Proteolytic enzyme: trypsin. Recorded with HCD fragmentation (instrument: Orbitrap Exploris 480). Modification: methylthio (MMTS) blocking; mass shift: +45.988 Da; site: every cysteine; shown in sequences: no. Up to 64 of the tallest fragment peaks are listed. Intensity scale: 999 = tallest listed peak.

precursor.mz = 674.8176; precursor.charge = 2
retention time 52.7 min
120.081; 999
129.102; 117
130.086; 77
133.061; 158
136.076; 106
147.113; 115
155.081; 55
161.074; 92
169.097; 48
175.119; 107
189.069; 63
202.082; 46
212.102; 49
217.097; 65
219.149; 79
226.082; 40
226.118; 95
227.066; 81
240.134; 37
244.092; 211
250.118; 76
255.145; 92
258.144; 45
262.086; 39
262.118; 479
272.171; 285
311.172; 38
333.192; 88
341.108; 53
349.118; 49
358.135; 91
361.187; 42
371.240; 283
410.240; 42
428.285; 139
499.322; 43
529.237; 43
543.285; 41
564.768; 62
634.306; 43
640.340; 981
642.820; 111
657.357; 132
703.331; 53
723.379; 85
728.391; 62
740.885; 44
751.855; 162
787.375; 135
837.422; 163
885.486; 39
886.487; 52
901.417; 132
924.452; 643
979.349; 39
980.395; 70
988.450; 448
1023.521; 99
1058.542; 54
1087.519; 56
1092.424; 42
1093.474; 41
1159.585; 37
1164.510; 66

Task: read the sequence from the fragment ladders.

The precursor sits at m/z 674.8176 with charge 2+, so the neutral mass is 1347.621 Da.

y series from the C-terminal end, starting value H2O + H+ (19.018):
y1 175.119: +156.101 = R
y2 272.171: +97.052 = P
y3 371.240: +99.069 = V
y5 543.285: +172.045 = a gap, perhaps D + G
y6 640.340: +97.055 = P
y7 787.375: +147.035 = M(+15.99)
y8 901.417: +114.042 = N
y9 988.450: +87.033 = S
y10 1087.519: +99.069 = V
Mass difference, last y ion to MH+: 261.11 = a gap, perhaps F + N

The b ions, taken from the N-terminus, build up from a proton (1.007):
b 262.118: +261.111 = a gap, perhaps F + N
b 361.187: +99.069 = V

From these steps alone: (261.111 Da)VSNM[Oxidation]P(172.045 Da)VPR.

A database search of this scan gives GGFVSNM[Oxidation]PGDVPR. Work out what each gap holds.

Gap 261.111 -> GGF (261.111)
Gap 172.045 -> GD (172.048)
Its calculated mass is 1347.624 Da, and the precursor gives 1347.621.

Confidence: 99%
Peak annotations: imm F = 120.081, y6+ = 640.340, y9-CH4SO+ = 924.452, b3+ = 262.118, y9+ = 988.450, y2+ = 272.171, y3+ = 371.240, y8-CH4SO+ = 837.422, y7+ = 787.375, y8+ = 901.417, precursor-CH4SO++ = 642.820, y1+ = 175.119, y10-CH4SO+ = 1023.521, y2-NH3+ = 255.145, a4+ = 333.192, y7-CH4SO+ = 723.379, y10+ = 1087.519, internal PG = 155.081, internal SNM[Oxidation] = 349.118, internal SN = 202.082, b4+ = 361.187, y5+ = 543.285, internal NM[Oxidation] = 262.086